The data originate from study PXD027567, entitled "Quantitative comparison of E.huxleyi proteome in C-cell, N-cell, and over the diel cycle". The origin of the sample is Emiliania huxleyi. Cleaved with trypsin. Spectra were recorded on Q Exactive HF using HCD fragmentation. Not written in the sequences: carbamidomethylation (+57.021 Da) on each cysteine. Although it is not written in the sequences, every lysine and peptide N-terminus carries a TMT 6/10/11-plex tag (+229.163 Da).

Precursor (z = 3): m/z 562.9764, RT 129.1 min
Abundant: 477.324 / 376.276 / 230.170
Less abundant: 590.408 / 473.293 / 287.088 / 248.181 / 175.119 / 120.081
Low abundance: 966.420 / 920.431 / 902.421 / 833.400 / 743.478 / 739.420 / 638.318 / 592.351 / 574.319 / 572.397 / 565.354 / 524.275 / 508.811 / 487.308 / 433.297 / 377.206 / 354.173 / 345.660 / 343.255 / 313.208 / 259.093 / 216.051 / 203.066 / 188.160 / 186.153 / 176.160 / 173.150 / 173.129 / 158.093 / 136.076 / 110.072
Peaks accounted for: 376.276 = y(1)+ +K; 477.324 = y(2)+ +T; 590.408 = y(3)+ +L; 377.206 = b(1)+ +M[+15.9949]; 524.275 = b(2)+ +F; 638.318 = b(3)+ +N; 572.397 = y(3)-H2O+; 574.319 = b(3)-CH4SO+; 833.400 = b(6)-CH4SO+; 920.431 = b(7)-CH4SO+; 966.420 = b(7)-H2O+; 203.066 = int DS; 120.081 = F immonium; 230.170 = intact tag
Putative IDs:
#1 M[+15.9949]FNSGDSILTK | 0.99
Modified residues: oxidation on M1
Theoretical neutral mass: 1685.9064 Da
Precursor mass error: +0.6 ppm
Intensity explained: 62%
Protein match: CbbX (cbbx, Q4G379)
Residues: 260-270
Protein's organism: Emiliania huxleyi
Residues whose order the peaks leave open: S4-I8